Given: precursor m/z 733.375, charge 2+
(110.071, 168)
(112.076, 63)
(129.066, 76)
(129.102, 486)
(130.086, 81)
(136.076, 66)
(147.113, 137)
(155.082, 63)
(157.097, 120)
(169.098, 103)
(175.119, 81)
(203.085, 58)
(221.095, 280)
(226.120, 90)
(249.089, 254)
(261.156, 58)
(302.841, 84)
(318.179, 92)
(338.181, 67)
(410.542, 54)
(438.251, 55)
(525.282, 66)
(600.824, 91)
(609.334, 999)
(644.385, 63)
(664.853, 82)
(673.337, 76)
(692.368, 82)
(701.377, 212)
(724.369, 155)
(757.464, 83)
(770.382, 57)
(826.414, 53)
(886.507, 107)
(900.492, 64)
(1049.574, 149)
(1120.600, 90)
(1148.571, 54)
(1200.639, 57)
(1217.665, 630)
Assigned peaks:
147.11,y1 +K
261.16,y2 +N
318.18,y3 +G
644.39,y6 +RAV
757.46,y7 +I
886.51,y8 +E
1049.57,y9 +Y
525.28,y9^2
1120.60,y10 +A
1217.67,y11 +P
609.33,y11^2
249.09,b2 +M[Oxidation]T
1148.57,b10
129.10,y1-H2O
130.09,y1-NH3
1200.64,y11-NH3
600.82,y11-NH3^2
221.10,a2
701.38,p-CH4SO^2
724.37,p-H2O^2
157.10,internal VG
169.10,internal PA
136.08,immonium Y
Shortlist:
1. M[Oxidation]TPAYEIRAVGNK [near certain]
Modifications: oxidation on M1
Chemical formula: C63H104N18O20S
Calculated mass: 1464.7395 Da
Explained intensity: 78%
Backbone bonds with an ion: 9 of 12
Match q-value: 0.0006
From protein: ATP-dependent RNA helicase A (Dhx9, O70133)
Position in protein: 17-29
Taxon: Mus musculus
Observed mass: 1464.735 Da
Order not shown by the fragments: M1-T2, R8-V10

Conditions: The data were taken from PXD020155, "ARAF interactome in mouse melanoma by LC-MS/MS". The sample analysed here came from Mus musculus. Experimental condition: strain: NRAS-mutated mouse melanoma cells; material: cultured melanoma cells; medium: HAM F-12 with 10% fetal bovine serum; extract: anti-ARAF immunoprecipitation, on-bead tryptic digest. enzyme=trypsin. Data were collected with HCD fragmentation on Q Exactive HF-X.